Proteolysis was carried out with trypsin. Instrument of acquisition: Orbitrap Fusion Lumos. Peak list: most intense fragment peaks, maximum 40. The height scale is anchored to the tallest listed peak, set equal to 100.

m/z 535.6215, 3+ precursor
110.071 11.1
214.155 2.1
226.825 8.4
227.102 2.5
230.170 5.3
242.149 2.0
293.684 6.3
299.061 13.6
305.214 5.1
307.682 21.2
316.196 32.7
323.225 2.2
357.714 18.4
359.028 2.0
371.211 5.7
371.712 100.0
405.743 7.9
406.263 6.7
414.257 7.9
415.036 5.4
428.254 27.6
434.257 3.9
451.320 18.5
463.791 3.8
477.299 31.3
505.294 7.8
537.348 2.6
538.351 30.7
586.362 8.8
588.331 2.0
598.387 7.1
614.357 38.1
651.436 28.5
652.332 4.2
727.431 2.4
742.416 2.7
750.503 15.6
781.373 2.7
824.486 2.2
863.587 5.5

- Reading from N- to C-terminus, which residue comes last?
  K, lysine.

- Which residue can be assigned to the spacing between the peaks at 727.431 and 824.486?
  Delta = 97.055; match: proline (P) (residue mass 97.053).

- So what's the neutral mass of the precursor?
  1603.843 Da, which is the difference m/z − 1.00728 multiplied by 3.

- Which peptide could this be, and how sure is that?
  (+304.21)-EAM(+15.99)EPEFK(+304.21)
ID confidence: 0.99
Alternative assignments: none

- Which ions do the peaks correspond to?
  305.214 intact tag, 406.263 a(1)+, 434.257 b(1)+, 451.320 y(1)+, 477.299 a(2)+, 505.294 b(2)+, 588.331 b(3)-CH4SO+, 598.387 y(2)+, 652.332 b(3)+, 727.431 y(3)+, 781.373 b(4)+, 824.486 y(4)+

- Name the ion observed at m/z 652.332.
  The annotation at m/z 652.332 is b(3)+, which stands for the first 3 residues (EAM), charge 1+.

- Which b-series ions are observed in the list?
  b1, b2, b3 and b4.

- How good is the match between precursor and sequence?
  Calc. m/z 535.6210, error +0.9 ppm.